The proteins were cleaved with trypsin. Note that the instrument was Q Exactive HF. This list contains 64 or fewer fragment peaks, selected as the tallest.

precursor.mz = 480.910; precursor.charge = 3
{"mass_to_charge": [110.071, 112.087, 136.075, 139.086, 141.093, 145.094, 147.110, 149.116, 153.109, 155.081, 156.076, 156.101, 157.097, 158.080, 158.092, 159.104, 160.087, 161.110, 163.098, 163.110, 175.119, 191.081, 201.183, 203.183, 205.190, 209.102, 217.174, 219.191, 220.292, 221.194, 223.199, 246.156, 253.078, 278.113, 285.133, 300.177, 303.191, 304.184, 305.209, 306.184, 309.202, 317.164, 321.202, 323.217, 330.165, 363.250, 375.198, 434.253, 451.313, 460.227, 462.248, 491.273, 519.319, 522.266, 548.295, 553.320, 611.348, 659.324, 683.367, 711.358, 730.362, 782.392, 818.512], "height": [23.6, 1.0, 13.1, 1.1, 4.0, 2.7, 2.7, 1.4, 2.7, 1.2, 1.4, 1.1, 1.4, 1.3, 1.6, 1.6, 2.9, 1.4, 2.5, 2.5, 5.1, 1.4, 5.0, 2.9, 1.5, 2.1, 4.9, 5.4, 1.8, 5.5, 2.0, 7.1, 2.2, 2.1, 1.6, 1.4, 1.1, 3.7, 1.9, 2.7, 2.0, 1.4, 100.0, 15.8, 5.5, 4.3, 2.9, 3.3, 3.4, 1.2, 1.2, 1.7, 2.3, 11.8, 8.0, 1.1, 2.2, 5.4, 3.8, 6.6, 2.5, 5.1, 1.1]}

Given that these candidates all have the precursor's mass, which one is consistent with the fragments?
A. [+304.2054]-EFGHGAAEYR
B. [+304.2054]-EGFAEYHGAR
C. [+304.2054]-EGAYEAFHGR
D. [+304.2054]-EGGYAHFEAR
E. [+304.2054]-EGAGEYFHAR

Selected: D, [+304.2054]-EGGYAHFEAR.

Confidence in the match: 99%
Peak labels:
- 110.07: imm(H)
- 112.09: imm(R-NH3)
- 136.08: imm(Y)
- 158.09: y1-NH3
- 175.12: y1
- 246.16: y2
- 278.11: internal GGY
- 305.21: tag ion
- 330.17: y5++
- 375.20: y3
- 434.25: b1
- 460.23: b6++
- 491.27: b2
- 522.27: y4
- 548.30: b3
- 659.32: y5
- 683.37: a4
- 711.36: b4
- 730.36: y6
- 782.39: b5